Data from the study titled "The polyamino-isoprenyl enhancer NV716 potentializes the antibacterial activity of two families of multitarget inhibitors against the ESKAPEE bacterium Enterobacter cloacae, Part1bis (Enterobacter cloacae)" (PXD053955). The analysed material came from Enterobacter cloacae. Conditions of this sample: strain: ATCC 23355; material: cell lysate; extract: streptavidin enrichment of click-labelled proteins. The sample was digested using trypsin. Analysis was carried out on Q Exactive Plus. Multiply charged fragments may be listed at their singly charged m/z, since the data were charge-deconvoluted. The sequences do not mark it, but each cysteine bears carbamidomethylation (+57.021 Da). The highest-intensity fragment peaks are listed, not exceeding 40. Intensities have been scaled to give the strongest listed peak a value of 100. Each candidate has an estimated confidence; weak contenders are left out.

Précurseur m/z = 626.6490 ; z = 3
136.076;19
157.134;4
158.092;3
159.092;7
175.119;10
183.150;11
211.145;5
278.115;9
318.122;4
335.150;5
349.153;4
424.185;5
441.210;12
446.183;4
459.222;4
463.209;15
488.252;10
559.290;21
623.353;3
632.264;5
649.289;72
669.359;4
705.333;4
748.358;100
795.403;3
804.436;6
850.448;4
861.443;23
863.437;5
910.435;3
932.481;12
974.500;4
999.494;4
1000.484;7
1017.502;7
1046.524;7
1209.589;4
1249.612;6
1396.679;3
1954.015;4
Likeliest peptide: ETGK[Carbamyl]PIYNAIVWQCR - more likely than not, 80%; or [Carbamyl]-ETGKPIYNAIVWQCR - less likely, 5%
From protein: Glycerol kinase (glpK, A0ABD0BJI0)
Position in protein: 93-107
Measured neutral mass: 1876.925 Da
Ions assigned, taking the likeliest candidate:
| m/z | ion |
|---|---|
| 175.12 | y1 +R |
| 335.15 | y2 +C |
| 463.21 | y3 +Q |
| 649.29 | y4 +W |
| 748.36 | y5 +V |
| 861.44 | y6 +I |
| 932.48 | y7 +A |
| 1046.52 | y8 +N |
| 1209.59 | y9 +Y |
| 459.22 | b4 |
| 669.36 | b6 +PI |
| 1017.50 | b9 +YNA |
| 158.09 | y1-NH3 |
| 318.12 | y2-NH3 |
| 446.18 | y3-NH3 |
| 632.26 | y4-NH3 |
| 441.21 | b4-H2O |
| 999.49 | b9-H2O |
| 1000.48 | b9-NH3 |
| 183.15 | internal-PI-CO |
| 211.15 | internal-PI |
| 278.12 | internal-YN |
| 349.15 | internal-YNA |
| 488.25 | internal-PIYN |
| 559.29 | internal-PIYNA |
| 136.08 | imm(Y) |
| 159.09 | imm(W) |